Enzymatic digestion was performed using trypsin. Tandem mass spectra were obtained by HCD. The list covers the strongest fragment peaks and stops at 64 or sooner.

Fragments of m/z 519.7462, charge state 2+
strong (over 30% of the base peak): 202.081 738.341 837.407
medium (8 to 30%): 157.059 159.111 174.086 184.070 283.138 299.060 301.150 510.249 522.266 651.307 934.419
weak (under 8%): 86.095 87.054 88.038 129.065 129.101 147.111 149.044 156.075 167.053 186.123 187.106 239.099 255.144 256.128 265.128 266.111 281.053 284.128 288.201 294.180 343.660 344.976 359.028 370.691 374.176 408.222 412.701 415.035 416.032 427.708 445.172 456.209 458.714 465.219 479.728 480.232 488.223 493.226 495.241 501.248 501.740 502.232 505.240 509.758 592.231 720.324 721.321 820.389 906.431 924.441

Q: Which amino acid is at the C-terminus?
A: Lysine, K.

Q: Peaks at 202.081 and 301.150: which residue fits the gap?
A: The residue matching the gap of 99.069 is valine (V), residue mass 99.068.

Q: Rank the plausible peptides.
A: {"NSVSENNFK": "99%"}

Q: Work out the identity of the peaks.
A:
87.054: a1
129.101: y1-H2O
147.111: y1
159.111: int(SV-CO)
174.086: a2
184.070: b2-H2O
187.106: int(SV)
202.081: b2
283.138: b3-H2O
284.128: b3-NH3
294.180: y2
301.150: b3
408.222: y3
505.240: y4-NH3
522.266: y4
651.307: y5
720.324: y6-H2O
721.321: y6-NH3
738.341: y6
820.389: y7-NH3
837.407: y7
906.431: y8-H2O
924.441: y8

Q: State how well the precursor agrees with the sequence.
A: Calculation gives m/z 519.7462, hence an error of +0.1 ppm.